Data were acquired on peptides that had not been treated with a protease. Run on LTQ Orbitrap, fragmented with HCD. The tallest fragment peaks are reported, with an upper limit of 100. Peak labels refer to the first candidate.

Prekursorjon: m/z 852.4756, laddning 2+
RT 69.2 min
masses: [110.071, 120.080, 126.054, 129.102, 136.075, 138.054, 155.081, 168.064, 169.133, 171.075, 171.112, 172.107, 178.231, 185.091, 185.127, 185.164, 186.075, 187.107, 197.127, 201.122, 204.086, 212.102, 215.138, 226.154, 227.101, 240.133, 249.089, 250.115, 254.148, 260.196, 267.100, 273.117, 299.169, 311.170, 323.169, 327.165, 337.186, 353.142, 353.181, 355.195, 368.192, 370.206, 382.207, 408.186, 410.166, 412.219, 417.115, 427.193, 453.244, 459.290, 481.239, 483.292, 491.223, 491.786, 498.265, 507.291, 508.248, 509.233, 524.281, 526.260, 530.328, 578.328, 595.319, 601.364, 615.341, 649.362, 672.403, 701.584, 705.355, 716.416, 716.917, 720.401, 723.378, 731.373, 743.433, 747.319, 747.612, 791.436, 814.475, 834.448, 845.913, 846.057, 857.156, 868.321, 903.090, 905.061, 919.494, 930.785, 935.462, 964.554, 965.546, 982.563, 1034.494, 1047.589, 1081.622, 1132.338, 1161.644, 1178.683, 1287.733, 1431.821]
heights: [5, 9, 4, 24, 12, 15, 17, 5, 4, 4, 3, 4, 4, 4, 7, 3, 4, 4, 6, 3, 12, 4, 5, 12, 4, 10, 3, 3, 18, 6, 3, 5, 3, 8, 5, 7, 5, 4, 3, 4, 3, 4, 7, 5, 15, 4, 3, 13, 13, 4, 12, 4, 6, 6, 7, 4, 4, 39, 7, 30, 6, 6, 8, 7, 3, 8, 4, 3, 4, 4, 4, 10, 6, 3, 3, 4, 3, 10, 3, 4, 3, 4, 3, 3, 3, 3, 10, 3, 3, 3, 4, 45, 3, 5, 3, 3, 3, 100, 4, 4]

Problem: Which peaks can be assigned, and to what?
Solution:
ion	m/z
y2 +KL	260.196
y4 +AQ	459.290
y5 +A	530.328
y6 +A	601.364
y7 +A	672.403
y8 +A	743.433
y9 +A	814.475
y11 +PA	982.563
y11++	491.786
y12 +V	1081.622
y13 +P	1178.683
y16 +PGV	1431.821
y16++	716.416
b3 +TGN	273.117
b5 +PG	427.193
b6 +V	526.260
y11-NH3	965.546
b4-NH3	353.142
b5-NH3	410.166
b6-H2O	508.248
b6-NH3	509.233
b8-NH3	705.355
a6	498.265
PG internal	155.081
VP-CO internal	169.133
VP internal	197.127
NP internal	212.102
PAA internal	240.133
PGV internal	254.148
PAAA internal	311.170
NPGV internal	368.192
PAAAA internal	382.207
PAAAAA internal	453.244
PVPAAA internal	507.291
y16++ isotope	716.917

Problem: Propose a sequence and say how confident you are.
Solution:
- TGNPGVPVPAAAAAAAQKL - 99%